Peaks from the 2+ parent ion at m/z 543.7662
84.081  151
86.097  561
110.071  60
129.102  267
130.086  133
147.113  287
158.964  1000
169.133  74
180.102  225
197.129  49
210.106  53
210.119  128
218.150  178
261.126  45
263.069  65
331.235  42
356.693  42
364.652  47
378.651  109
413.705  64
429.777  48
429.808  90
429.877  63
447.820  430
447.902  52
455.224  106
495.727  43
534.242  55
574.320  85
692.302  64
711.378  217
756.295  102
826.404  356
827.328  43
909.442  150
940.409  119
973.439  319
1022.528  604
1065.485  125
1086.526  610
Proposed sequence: IM[Oxidation]DHNELAK, 99%
Modifications: oxidation on M2
Formula: C45H75N13O16S
Error: +0.3 ppm
Intensity explained: 55%
Bond coverage: 7 of 8
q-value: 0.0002
Organism: Candidatus Nitrosocaldus
Identified fragments:
y1 147.113
y2 218.150
y3 331.235
y5 574.320
y6 711.378
y7 826.404
y7(2+) 413.705
y8 973.439
b2 261.126
b6 756.295
b6(2+) 378.651
b8 940.409
y1-18 129.102
y1-17 130.086
y8-64 909.442
b2-64 197.129
b6-64 692.302
p 1086.526
imm(K-17) 84.081
imm(L/I) 86.097
imm(H) 110.071

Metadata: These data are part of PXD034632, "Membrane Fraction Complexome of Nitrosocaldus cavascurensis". The origin of the sample is Candidatus Nitrosocaldus cavascurensis. Sample conditions: material: cell membrane fraction; medium: freshwater medium with 1 mM ammonium chloride and 1 mM pyruvate; setting: bioreactor batch culture at 68 °C, pH 7.0; extract: n-dodecyl-beta-D-maltoside solubilized membrane proteins, blue-native PAGE gel bands. Digest: trypsin. Which instrument? Q Exactive HF. The software merged each recognised isotope cluster into one peak at charge 1.